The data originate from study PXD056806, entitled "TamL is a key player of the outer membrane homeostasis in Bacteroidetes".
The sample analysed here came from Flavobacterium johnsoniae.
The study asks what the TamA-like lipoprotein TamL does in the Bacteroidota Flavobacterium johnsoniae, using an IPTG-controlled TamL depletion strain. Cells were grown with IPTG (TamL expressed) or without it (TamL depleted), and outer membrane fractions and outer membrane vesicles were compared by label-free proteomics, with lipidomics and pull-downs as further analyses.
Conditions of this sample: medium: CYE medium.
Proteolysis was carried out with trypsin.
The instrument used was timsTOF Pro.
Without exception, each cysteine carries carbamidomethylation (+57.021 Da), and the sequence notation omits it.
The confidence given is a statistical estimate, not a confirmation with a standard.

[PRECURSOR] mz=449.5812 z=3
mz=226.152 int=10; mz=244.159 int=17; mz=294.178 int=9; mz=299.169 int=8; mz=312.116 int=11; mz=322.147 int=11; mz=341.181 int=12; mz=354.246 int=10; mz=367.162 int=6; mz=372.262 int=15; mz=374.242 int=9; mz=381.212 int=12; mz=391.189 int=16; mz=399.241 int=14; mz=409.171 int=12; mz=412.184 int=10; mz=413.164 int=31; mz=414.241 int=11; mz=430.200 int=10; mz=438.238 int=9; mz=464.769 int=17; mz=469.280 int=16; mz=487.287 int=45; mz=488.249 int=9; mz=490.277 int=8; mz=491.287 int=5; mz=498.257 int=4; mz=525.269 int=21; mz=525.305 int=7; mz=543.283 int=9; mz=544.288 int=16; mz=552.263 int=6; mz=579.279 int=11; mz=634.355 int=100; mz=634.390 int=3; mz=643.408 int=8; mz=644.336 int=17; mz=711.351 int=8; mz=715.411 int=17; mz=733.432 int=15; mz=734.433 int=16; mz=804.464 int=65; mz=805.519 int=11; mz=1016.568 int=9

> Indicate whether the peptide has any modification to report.
No.

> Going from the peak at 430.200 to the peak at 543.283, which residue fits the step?
The interval measures 113.083 and matches leucine or isoleucine (L/I), residue mass 113.084.

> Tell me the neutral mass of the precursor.
Computed: 1345.722 Da. Method: (m/z − 1.00728) × 3.

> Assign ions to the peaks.
372.262: y3
487.287: y4
634.355: y5
733.432: y6
804.464: y7
430.200: b4
543.283: b5
469.280: y4-H2O
715.411: y6-H2O
412.184: b4-H2O
413.164: b4-NH3
525.269: b5-H2O
341.181: internal DKP

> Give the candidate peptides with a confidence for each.
ESVNLAVFDKPK
Reliability: confident, 99%

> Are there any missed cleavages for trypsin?
Zero.

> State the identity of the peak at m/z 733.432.
The peak at m/z 733.432 belongs to y6, i.e. the last 6 residues (VFDKPK), charge 1+.

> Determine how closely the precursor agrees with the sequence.
Theoretical m/z = 449.5820, thus error = -1.8 ppm.

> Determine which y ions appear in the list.
y3, y4, y5, y6 and y7.